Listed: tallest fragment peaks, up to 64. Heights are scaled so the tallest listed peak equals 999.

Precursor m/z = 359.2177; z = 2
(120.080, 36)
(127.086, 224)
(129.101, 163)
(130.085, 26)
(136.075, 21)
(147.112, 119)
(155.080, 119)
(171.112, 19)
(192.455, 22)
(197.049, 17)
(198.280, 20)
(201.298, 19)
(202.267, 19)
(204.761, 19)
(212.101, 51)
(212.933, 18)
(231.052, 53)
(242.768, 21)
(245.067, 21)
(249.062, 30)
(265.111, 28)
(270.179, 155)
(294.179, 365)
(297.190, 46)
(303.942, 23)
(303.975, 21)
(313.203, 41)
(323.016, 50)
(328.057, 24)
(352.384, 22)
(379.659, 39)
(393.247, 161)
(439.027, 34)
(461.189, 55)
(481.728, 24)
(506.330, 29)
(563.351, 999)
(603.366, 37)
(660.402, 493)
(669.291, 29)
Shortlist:
#1 GPGLVFK	almost certain
Modifications: none; Intensity explained: 80%; Residues the ladder does not order: none
Fragment assignments:
- 120.080: imm F
- 127.086: a2
- 129.101: y1-H2O
- 130.085: y1-NH3
- 147.112: y1
- 155.080: b2
- 171.112: internal GL
- 212.101: b3
- 270.179: internal GLV
- 294.179: y2
- 393.247: y3
- 506.330: y4
- 563.351: y5
- 660.402: y6

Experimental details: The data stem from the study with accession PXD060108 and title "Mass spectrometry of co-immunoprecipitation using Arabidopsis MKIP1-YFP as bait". Sample from Arabidopsis thaliana. Sample conditions: strain: Col-0; extract: anti-YFP co-immunoprecipitate. Digested with trypsin. Spectra were acquired on Q Exactive. Multiply charged fragments may be listed at their singly charged m/z, since the data were charge-deconvoluted.